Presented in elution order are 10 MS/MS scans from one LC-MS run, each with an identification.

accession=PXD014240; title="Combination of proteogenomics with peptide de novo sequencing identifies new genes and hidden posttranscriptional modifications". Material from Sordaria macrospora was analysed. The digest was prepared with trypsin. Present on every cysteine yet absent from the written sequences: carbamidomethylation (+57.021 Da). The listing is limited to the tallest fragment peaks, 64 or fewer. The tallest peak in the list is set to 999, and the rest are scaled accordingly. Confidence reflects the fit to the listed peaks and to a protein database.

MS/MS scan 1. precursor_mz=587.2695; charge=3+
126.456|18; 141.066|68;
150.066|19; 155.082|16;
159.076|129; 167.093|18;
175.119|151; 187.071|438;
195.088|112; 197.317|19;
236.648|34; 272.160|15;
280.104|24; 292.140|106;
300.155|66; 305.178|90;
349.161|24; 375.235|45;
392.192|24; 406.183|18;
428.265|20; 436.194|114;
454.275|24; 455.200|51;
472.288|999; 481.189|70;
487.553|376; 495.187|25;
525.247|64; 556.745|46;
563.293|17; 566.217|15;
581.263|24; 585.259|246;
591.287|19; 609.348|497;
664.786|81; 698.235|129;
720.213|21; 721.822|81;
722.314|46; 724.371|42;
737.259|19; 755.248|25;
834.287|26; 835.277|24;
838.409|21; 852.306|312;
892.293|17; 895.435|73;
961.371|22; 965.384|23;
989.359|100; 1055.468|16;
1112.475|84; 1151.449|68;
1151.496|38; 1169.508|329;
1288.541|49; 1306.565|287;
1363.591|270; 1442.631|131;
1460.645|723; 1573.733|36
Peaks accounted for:
175.119 → y1 +R
375.235 → y3 +TV
472.288 → y4 +P
236.648 → y4 2+
609.348 → y5 +H
305.178 → y5 2+
724.371 → y6 +D
838.409 → y7 +N
895.435 → y8 +G
1055.468 → y9 +C
1112.475 → y10 +G
556.745 → y10 2+
1169.508 → y11 +G
585.259 → y11 2+
1306.565 → y12 +H
1363.591 → y13 +G
1460.645 → y14 +P
487.553 → y14 3+
1573.733 → y15 +L
525.247 → y15 3+
187.071 → b2 +GE
300.155 → b3 +L
591.287 → b6 +PGH
1151.449 → b12
454.275 → y4-H2O
1151.496 → y11-H2O
1288.541 → y12-H2O
1442.631 → y14-H2O
721.822 → y14-H2O 2+
722.314 → y14-NH3 2+
159.076 → a2
272.160 → a3
563.293 → a6
581.263 → parent-H2O 3+
155.082 → int(PG)
167.093 → int(GH-CO)
195.088 → int(GH)
292.140 → int(PGH)
349.161 → int(PGHG)
406.183 → int(PGHGG)
566.217 → int(PGHGGC)
Proposed sequence: GELPGHGGCGNDHPTVR
Assignment confidence: 0.99
Precursor mass error: +0.6 ppm
Backbone bonds with an ion: 14 of 16

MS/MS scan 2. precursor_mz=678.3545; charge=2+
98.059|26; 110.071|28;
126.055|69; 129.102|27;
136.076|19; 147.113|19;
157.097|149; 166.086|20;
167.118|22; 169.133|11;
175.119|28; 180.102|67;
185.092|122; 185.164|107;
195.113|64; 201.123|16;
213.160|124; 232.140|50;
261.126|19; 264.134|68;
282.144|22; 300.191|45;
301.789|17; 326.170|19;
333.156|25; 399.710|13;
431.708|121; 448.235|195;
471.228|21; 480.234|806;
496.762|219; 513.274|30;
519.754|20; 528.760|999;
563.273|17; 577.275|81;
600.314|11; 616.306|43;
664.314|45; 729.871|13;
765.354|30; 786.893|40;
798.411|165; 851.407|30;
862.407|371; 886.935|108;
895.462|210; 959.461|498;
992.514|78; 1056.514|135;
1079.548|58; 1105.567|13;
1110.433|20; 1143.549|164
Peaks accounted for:
175.119 → y1 +R
577.275 → y5
664.314 → y6 +S
765.354 → y7 +T
862.407 → y8 +P
431.708 → y8 2+
959.461 → y9 +P
480.234 → y9 2+
1056.514 → y10 +P
528.760 → y10 2+
1143.549 → y11 +S
213.160 → b2 +VL
300.191 → b3 +S
513.274 → y5-CH4SO
798.411 → y8-CH4SO
399.710 → y8-CH4SO 2+
895.462 → y9-CH4SO
448.235 → y9-CH4SO 2+
471.228 → y9-H2O 2+
992.514 → y10-CH4SO
496.762 → y10-CH4SO 2+
519.754 → y10-H2O 2+
1079.548 → y11-CH4SO
563.273 → y11-H2O 2+
185.164 → a2
157.097 → int(SP-CO)
167.118 → int(PP-CO)
185.092 → int(SP)
195.113 → int(PP)
201.123 → int(LS)
264.134 → int(SPP-H2O)
282.144 → int(SPP)
Proposed sequence: VLSPPPTSPGTM(ox)R
Assignment confidence: 0.99
Precursor mass error: +2.2 ppm
Backbone bonds with an ion: 8 of 12

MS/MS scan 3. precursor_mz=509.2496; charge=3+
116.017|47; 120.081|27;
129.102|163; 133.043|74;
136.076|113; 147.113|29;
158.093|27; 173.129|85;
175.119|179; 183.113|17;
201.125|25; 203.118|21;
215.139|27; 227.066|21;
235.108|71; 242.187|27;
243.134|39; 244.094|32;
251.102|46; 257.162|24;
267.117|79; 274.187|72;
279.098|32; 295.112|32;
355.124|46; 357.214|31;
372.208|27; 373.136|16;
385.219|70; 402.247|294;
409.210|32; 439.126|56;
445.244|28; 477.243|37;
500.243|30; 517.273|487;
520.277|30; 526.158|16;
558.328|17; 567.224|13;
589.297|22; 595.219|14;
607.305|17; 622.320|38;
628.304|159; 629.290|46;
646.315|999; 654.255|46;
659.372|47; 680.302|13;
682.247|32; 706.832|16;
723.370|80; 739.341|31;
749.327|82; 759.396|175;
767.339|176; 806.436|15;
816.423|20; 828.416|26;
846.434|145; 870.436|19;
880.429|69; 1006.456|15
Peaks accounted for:
175.119 → y1 +R
274.187 → y2 +V
402.247 → y3 +Q
517.273 → y4 +D
646.315 → y5 +E
759.396 → y6 +L
846.434 → y7 +S
1006.456 → y8 +C
706.832 → y11 2+ +KDY
242.187 → b2 +IK
357.214 → b3 +D
520.277 → b4 +Y
680.302 → b5 +C
767.339 → b6 +S
880.429 → b7 +L
158.093 → y1-NH3
257.162 → y2-NH3
385.219 → y3-NH3
500.243 → y4-NH3
628.304 → y5-H2O
629.290 → y5-NH3
828.416 → y7-H2O
749.327 → b6-H2O
739.341 → a6
173.129 → int(SL-CO)
183.113 → int(SL-H2O)
201.125 → int(SL)
215.139 → int(LE-CO)
243.134 → int(LE)
244.094 → int(DQ)
251.102 → int(DY-CO)
279.098 → int(DY)
355.124 → int(EDQ-H2O)
373.136 → int(EDQ)
439.126 → int(DYC)
526.158 → int(DYCS)
567.224 → int(KDYC)
133.043 → C(cam) immonium
136.076 → Y immonium
Proposed sequence: IKDYCSLEDQVR
Assignment confidence: 0.99
Precursor mass error: +1.8 ppm
Backbone bonds with an ion: 11 of 11

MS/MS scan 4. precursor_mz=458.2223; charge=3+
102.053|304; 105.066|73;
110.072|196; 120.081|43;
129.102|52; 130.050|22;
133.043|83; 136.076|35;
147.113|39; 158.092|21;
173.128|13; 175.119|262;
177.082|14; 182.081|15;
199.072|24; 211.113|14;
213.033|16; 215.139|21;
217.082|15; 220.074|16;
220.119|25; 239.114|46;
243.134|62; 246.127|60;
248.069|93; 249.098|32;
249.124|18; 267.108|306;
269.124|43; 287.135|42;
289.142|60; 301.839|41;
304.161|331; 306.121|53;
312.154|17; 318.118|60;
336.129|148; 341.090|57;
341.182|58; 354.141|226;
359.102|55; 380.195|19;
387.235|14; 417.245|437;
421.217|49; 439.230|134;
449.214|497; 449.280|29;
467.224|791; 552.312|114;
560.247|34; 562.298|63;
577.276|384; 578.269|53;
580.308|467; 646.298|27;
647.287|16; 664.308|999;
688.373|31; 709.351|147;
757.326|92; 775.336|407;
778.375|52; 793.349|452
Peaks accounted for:
175.119 → y1 +R
304.161 → y2 +E
417.245 → y3 +I
577.276 → y4 +C
289.142 → y4 2+
664.308 → y5 +S
793.349 → y6 +E
267.108 → b2 +HE
354.141 → b3 +S
467.224 → b4 +I
580.308 → b5 +L
709.351 → b6 +E
158.092 → y1-NH3
287.135 → y2-NH3
560.247 → y4-NH3
646.298 → y5-H2O
647.287 → y5-NH3
775.336 → y6-H2O
249.098 → b2-H2O
336.129 → b3-H2O
449.214 → b4-H2O
562.298 → b5-H2O
778.375 → b7-H2O
239.114 → a2
439.230 → a4
552.312 → a5
199.072 → int(ES-H2O)
215.139 → int(LE-CO)
217.082 → int(ES)
220.074 → int(SC-CO)
243.134 → int(LE)
248.069 → int(SC)
110.072 → H immonium
133.043 → C(cam) immonium
Proposed sequence: HESILESCIER
Assignment confidence: 0.99
Precursor mass error: -0.1 ppm
Backbone bonds with an ion: 9 of 10

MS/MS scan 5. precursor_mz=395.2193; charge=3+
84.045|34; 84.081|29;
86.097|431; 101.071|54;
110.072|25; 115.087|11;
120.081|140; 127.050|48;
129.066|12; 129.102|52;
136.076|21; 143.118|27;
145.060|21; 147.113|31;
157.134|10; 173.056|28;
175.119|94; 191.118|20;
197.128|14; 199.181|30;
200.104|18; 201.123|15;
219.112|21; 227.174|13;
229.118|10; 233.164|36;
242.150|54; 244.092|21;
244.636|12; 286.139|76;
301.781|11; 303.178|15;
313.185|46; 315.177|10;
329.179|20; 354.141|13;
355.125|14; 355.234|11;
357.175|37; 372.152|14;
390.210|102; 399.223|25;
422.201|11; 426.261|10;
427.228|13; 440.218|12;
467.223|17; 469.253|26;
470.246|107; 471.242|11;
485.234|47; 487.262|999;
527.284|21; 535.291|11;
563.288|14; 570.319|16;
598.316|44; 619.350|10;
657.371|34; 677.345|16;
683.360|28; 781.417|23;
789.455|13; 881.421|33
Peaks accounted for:
175.119 → y1 +R
303.178 → y2 +Q
390.210 → y3 +S
487.262 → y4 +P
657.371 → y6 +AV
173.056 → b2 +GD
286.139 → b3 +I
399.223 → b4 +I
527.284 → b5 +Q
598.316 → b6 +A
469.253 → y4-H2O
145.060 → a2
197.128 → int(VP)
199.181 → int(II-CO)
200.104 → int(QA)
201.123 → int(DI-CO)
227.174 → int(II)
229.118 → int(DI)
242.150 → int(IQ)
313.185 → int(IQA)
355.234 → int(IIQ)
84.045 → Q-NH3 immonium
86.097 → L/I immonium
101.071 → Q immonium
Proposed sequence: GDIIQAVPSQR
Assignment confidence: 0.99
Precursor mass error: +0.3 ppm
Backbone bonds with an ion: 9 of 10

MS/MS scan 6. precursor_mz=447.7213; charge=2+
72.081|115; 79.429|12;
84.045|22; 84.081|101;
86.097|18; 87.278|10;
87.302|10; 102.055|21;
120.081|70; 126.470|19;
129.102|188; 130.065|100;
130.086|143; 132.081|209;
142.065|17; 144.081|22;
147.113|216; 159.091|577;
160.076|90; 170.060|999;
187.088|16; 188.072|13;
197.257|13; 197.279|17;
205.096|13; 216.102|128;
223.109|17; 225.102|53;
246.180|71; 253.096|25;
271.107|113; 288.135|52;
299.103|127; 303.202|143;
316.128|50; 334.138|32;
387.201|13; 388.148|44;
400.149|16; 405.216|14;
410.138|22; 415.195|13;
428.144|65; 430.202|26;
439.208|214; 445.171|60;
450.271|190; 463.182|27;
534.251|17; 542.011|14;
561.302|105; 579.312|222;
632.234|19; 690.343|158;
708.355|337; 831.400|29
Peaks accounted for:
147.113 → y1 +K
246.180 → y2 +V
303.202 → y3 +G
450.271 → y4 +F
579.312 → y5 +E
708.355 → y6 +E
316.128 → b2 +WE
445.171 → b3 +E
129.102 → y1-H2O
130.086 → y1-NH3
561.302 → y5-H2O
690.343 → y6-H2O
288.135 → a2
439.208 → parent-NH3 2+
205.096 → int(FG)
334.138 → int(EFG)
463.182 → int(EEFG)
72.081 → V immonium
84.045 → E-H2O immonium
84.081 → K-NH3 immonium
102.055 → E immonium
120.081 → F immonium
159.091 → W immonium
Proposed sequence: WEEFGVK
Assignment confidence: 0.99
Precursor mass error: -0.3 ppm
Backbone bonds with an ion: 6 of 6

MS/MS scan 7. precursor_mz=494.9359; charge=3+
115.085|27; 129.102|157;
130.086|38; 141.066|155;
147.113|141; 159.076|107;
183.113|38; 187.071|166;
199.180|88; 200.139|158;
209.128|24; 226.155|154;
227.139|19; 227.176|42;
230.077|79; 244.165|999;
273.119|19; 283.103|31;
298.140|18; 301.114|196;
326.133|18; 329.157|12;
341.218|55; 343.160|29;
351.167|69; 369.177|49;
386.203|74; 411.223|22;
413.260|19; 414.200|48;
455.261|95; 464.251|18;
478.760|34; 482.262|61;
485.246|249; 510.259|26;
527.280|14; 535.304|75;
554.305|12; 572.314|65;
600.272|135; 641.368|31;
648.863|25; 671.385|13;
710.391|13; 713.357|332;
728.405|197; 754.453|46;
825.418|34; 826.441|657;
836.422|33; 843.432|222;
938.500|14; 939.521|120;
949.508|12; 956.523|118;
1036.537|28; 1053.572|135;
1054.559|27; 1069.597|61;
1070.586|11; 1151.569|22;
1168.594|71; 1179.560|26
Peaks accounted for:
147.113 → y1 +K
244.165 → y2 +P
572.314 → y5 +GRD
671.385 → y6 +V
728.405 → y7 +G
843.432 → y8 +D
956.523 → y9 +L
478.760 → y9 2+
1069.597 → y10 +L
535.304 → y10 2+
648.863 → y12 2+ +NI
187.071 → b2 +AD
301.114 → b3 +N
414.200 → b4 +I
527.280 → b5 +L
129.102 → y1-H2O
130.086 → y1-NH3
226.155 → y2-H2O
227.139 → y2-NH3
554.305 → y5-H2O
710.391 → y7-H2O
825.418 → y8-H2O
938.500 → y9-H2O
283.103 → b3-H2O
510.259 → b5-NH3
159.076 → a2
273.119 → a3
386.203 → a4
199.180 → int(IL-CO)
227.176 → int(IL)
230.077 → int(DN)
329.157 → int(GRD)
341.218 → int(NIL)
343.160 → int(DNI)
Proposed sequence: ADNILLDGVGRDPK
Assignment confidence: 0.99
Precursor mass error: +1.4 ppm
Backbone bonds with an ion: 10 of 13

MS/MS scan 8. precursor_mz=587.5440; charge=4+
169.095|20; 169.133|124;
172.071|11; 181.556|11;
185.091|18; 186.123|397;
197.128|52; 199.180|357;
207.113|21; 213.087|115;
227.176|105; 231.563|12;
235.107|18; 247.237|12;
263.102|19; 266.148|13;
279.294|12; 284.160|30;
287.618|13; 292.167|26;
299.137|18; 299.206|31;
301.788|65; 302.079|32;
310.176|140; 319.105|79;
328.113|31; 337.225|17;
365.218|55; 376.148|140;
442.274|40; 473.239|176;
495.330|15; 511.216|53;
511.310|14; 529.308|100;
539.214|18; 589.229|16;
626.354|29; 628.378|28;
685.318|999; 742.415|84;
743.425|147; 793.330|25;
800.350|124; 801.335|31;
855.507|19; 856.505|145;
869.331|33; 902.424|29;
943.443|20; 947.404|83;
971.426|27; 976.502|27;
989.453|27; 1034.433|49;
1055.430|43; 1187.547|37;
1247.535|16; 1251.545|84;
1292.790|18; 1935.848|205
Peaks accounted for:
310.176 → y2 +YK
473.239 → y3 +Y
685.318 → y5 +PD
800.350 → y6 +D
947.404 → y7 +F
1034.433 → y8 +S
1935.848 → y16
227.176 → b2 +IL
292.167 → y2-H2O
199.180 → a2
169.133 → int(PV-CO)
185.091 → int(DP-CO)
186.123 → int(GK)
197.128 → int(PV)
207.113 → int(SF-CO)
213.087 → int(DP)
235.107 → int(SF)
263.102 → int(FD)
266.148 → int(PVS-H2O)
284.160 → int(PVS)
299.206 → int(LGK)
328.113 → int(DPD)
376.148 → int(PDY)
539.214 → int(PDYY)
626.354 → int(PVSVKD)
Proposed sequence: ILGKPVSVKDM(ox)ESFDPDYYK
Assignment confidence: 0.90
Precursor mass error: +0.7 ppm
Backbone bonds with an ion: 8 of 19

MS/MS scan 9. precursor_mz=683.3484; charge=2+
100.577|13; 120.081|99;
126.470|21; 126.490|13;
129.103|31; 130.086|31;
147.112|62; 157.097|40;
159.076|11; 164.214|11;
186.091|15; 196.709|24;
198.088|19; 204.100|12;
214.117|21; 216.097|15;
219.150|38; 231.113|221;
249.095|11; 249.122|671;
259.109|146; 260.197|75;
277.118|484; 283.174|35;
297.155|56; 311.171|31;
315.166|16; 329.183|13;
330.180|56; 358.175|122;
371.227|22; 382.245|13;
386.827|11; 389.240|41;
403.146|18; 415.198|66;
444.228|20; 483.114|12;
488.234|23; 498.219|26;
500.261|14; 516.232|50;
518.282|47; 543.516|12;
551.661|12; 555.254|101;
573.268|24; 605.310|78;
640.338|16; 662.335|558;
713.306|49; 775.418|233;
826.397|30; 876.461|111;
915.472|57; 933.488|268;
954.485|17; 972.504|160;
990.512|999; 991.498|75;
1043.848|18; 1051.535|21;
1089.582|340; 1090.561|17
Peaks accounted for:
147.112 → y1 +K
260.197 → y2 +L
389.240 → y3 +E
518.282 → y4 +E
605.310 → y5 +S
662.335 → y6 +G
775.418 → y7 +I
876.461 → y8 +T
933.488 → y9 +G
990.512 → y10 +G
1089.582 → y11 +V
277.118 → b2 +EF
129.103 → y1-H2O
130.086 → y1-NH3
371.227 → y3-H2O
915.472 → y9-H2O
972.504 → y10-H2O
259.109 → b2-H2O
358.175 → b3-H2O
415.198 → b4-H2O
573.268 → b6-H2O
249.122 → a2
157.097 → int(VG)
159.076 → int(GT)
198.088 → int(GGT-H2O)
214.117 → int(VGG)
216.097 → int(GGT)
315.166 → int(VGGT)
329.183 → int(GGTI)
403.146 → int(GSEE)
120.081 → F immonium
Proposed sequence: EFVGGTIGSEELK
Assignment confidence: 0.99
Precursor mass error: -0.1 ppm
Backbone bonds with an ion: 11 of 12

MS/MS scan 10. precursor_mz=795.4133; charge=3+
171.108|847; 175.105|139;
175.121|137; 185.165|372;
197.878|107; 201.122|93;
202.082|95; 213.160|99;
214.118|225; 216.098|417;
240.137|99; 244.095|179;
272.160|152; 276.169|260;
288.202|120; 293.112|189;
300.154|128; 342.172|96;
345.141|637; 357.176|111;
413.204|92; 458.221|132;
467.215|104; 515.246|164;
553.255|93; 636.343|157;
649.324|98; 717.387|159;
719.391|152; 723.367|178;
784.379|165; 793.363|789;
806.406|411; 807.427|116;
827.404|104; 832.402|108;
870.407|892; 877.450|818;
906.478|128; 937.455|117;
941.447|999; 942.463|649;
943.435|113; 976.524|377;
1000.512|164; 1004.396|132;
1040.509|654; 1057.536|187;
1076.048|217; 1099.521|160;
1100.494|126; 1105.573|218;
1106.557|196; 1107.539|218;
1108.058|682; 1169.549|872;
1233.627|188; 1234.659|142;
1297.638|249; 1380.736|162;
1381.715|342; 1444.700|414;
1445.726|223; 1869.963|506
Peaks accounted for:
175.121 → y1 +R
636.343 → y5
870.407 → y7 +SM(ox)
941.447 → y8 +A
1040.509 → y9 +V
1169.549 → y10 +E
1297.638 → y11 +K
649.324 → y11 2+
1444.700 → y12 +F
1869.963 → y16
1107.539 → y19 2+ +TNE
171.108 → b2 +AV
272.160 → b3 +T
515.246 → b5 +NE
1105.573 → b20 2+
806.406 → y7-CH4SO
877.450 → y8-CH4SO
300.154 → int(EVA)
357.176 → int(NEI)
458.221 → int(TNEI)
Proposed sequence: AVTNEIVNVFKEVASM(ox)NSLFR
Assignment confidence: 0.99
Precursor mass error: -1.1 ppm
Backbone bonds with an ion: 11 of 20